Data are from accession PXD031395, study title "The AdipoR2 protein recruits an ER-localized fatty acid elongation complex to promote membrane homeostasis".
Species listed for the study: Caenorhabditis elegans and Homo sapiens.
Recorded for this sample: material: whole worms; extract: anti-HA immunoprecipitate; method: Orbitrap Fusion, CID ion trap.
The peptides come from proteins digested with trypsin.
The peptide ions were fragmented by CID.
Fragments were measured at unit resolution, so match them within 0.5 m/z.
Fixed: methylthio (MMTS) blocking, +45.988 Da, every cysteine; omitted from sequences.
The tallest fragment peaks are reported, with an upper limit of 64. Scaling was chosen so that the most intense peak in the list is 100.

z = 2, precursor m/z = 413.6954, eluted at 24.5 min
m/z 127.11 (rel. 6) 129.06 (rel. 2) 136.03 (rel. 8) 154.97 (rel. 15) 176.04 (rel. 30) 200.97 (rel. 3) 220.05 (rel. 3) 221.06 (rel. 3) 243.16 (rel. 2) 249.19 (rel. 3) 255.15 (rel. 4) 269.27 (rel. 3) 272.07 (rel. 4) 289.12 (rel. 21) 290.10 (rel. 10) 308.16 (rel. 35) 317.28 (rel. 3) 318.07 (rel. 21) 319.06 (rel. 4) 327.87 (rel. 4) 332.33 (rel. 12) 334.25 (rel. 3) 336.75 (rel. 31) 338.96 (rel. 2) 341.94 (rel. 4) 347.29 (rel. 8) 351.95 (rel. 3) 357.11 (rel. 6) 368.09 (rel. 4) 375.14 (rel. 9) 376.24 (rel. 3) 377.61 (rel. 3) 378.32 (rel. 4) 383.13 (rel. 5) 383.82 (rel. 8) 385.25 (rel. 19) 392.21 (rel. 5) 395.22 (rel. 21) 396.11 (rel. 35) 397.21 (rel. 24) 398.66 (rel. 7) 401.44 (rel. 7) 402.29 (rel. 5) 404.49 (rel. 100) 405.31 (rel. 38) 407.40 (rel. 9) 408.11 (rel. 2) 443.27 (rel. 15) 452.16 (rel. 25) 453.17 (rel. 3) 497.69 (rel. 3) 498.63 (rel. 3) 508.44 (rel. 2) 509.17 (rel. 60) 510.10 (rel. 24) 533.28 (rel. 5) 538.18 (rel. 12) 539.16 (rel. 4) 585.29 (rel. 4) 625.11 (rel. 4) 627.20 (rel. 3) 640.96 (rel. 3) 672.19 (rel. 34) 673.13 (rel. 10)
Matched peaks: y3 = 289.12 | y4 = 452.16 | y5 = 509.17 | y6 = 672.19 | y6^2 = 336.75 | y7^2 = 385.25 | b2 = 154.97 | b3 = 318.07 | b4 = 375.14 | b5 = 538.18 | y3-17 = 272.07 | b4-18 = 357.11 | a2 = 127.11 | precursor-18^2 = 404.49 | imm Y = 136.03 | b4 M+1 = 376.24 | y4 M+1 = 453.17 | y5 M+1 = 510.10 | b5 M+1 = 539.16 | y6 M+1 = 673.13
Possible peptides:
1. GPYGYGGR: good, 95%
Matched intensity: 53%
Bond coverage: 5 of 7
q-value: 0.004
Residues the ladder does not order: G6-R8